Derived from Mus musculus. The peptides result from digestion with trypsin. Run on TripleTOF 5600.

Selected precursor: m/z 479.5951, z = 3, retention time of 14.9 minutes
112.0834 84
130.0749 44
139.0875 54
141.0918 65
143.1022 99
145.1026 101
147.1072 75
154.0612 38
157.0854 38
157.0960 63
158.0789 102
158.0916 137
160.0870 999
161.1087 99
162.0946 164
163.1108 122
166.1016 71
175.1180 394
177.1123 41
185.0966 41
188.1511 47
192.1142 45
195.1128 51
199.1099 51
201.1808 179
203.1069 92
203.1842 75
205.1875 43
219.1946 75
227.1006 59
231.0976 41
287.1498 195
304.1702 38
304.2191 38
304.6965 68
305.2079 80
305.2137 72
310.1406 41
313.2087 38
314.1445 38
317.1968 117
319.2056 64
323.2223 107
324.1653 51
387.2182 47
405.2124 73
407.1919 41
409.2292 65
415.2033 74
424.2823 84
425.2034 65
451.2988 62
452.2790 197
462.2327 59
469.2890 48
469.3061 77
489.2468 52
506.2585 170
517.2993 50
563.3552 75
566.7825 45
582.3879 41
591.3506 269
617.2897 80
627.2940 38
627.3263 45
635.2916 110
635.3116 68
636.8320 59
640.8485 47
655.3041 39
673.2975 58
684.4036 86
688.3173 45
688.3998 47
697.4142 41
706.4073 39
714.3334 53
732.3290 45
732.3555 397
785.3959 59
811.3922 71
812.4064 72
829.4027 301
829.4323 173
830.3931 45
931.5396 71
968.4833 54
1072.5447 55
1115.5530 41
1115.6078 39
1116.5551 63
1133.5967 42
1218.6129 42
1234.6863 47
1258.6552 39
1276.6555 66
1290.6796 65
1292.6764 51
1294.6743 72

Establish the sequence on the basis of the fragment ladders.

Precursor m/z = 479.5951, charge = 3+, neutral mass = 1435.763 Da.

y series, C-terminal end first, starting from the mass of water plus a proton (19.018):
y1 175.1180: +156.1002 = R
y3 405.2124: +230.0944 = possibly E + T, or M + V (order not shown)
y4 506.2585: +101.0461 = T
y5 635.2916: +129.0331 = E
y6 732.3555: +97.0639 = P
y7 829.4027: +97.0472 = P
From: last y ion; to: whole peptide (MH+); difference: 607.37 = possibly F + R, after taking off the terminal +304.21 (order not shown)

b series (read from the N-terminus; start 1.007, a proton):
b1 452.2790: +451.2717 = F with the terminal +304.21
b 931.5396: +479.2606 = a stretch of undetermined residues

From b 452.2790, y 829.4027 and the neutral mass: 156.10 = R

These singly charged ions give only part of the sequence: [iTRAQ8plex]-FRPPET{230.0944}R.

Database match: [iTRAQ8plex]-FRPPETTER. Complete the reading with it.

230.0944 = TE (calculated 230.090)
Whole peptide: calculated 1435.773 Da, measured 1435.763.

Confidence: 99%
Assigned peaks: 158.0916 = y1-17, 175.1180 = y1, 203.1069 = y3^2+, 304.6965 = b2^2+, 305.2137 = cleaved tag, 405.2124 = y3, 415.2033 = y7^2+, 424.2823 = a1, 425.2034 = int(PPET), 452.2790 = b1, 506.2585 = y4, 591.3506 = b2-17, 617.2897 = y5-18, 635.2916 = y5, 688.3998 = b3-17, 714.3334 = y6-18, 732.3555 = y6, 811.3922 = y7-18, 829.4027 = y7, 931.5396 = b5, 968.4833 = y8-17, 1115.6078 = b7-18